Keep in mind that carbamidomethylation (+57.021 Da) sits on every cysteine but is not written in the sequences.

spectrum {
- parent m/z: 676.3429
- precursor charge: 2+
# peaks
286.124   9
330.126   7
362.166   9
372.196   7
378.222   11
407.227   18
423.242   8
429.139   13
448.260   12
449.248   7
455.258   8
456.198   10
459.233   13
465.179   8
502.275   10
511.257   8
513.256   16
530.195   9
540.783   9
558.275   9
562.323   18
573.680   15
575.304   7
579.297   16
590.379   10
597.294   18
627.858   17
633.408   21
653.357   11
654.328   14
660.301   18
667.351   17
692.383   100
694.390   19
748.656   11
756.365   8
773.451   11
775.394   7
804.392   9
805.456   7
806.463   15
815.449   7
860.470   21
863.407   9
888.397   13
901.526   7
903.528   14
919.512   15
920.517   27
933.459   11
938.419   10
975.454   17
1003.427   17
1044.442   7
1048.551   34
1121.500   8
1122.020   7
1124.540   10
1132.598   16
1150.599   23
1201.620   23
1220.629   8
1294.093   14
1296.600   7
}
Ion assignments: 448.260 y(4), 579.297 y(5) +M, 692.383 y(6) +I, 805.456 y(7) +I, 919.512 y(8) +N, 1048.551 y(9) +E, 575.304 y(10)++ +T, 1220.629 y(11) +A, 660.301 b(6), 975.454 b(9) +IMA, 286.124 b(3)-H2O, 530.195 b(5)-NH3, 756.365 b(7)-NH3
Interpretation: MATENIIMAMVK 0.99
Mods: none
Formula: C57H102N14O17S3
Theoretical neutral mass: 1350.6710 Da
Precursor error: +0.2 ppm
Bonds covered: 9 of 11
Protein: Adenylosuccinate lyase (ADSL, P30566)
Protein's organism: Homo sapiens
Neutral mass: 1350.671 Da
Peptide ends: one end was not made by the enzyme
Order not fixed by the main ion series: M10-K12

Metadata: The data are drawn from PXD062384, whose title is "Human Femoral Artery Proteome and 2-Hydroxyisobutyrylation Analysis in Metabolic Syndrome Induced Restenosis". The sample derives from Homo sapiens. Proteolysis was carried out with trypsin. The peptides were measured on timsTOF Pro. Fragments with a clear isotope pattern were recalculated as singly charged ions.